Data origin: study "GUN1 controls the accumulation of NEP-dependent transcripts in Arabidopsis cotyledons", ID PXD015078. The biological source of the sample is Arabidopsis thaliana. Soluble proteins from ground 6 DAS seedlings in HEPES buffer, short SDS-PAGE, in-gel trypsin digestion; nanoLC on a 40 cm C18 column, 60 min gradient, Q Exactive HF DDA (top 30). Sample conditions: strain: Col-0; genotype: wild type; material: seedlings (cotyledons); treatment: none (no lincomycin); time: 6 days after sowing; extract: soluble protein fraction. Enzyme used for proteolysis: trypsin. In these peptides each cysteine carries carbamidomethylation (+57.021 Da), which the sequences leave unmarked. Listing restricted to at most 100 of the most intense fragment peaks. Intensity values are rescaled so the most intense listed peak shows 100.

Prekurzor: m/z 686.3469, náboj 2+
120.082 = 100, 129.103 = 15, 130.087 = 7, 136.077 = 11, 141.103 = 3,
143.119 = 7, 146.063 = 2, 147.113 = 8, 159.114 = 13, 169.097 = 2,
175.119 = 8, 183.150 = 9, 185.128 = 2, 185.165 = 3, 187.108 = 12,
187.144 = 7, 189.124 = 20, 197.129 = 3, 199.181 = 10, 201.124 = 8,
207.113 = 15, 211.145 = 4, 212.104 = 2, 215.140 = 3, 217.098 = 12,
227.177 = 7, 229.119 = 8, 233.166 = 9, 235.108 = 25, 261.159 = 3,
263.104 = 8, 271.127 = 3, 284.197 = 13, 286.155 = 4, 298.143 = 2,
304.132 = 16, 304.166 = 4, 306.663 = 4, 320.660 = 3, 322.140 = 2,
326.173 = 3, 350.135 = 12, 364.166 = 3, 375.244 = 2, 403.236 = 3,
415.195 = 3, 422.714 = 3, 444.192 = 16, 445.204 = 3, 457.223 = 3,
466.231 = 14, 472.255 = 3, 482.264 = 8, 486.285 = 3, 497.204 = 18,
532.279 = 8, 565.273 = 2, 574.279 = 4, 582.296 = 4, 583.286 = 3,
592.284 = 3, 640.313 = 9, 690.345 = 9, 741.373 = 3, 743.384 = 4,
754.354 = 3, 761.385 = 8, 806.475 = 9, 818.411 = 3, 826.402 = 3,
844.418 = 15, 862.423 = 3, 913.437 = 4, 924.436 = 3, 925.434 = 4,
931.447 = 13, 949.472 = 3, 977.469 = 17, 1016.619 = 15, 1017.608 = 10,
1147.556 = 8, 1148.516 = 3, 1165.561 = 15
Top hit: [Formyl]-KFVESAATSFSVA
Reliability: likely, 75%
Not ruled out: none
Explained peaks: 189.124 -> y2, 304.166 -> b2, 403.236 -> b3, 532.279 -> b4, 690.345 -> b6, 761.385 -> b7, 862.423 -> b8, 949.472 -> b9, 592.284 -> b11(2+), 286.155 -> b2-H2O, 743.384 -> b7-H2O, 844.418 -> b8-H2O, 422.714 -> b8-H2O(2+), 931.447 -> b9-H2O, 466.231 -> b9-H2O(2+), 1165.561 -> b11-H2O, 583.286 -> b11-H2O(2+), 129.103 -> a1, 375.244 -> a3, 304.132 -> SFS-H2O internal, 322.140 -> SFS internal, 120.082 -> imm(F)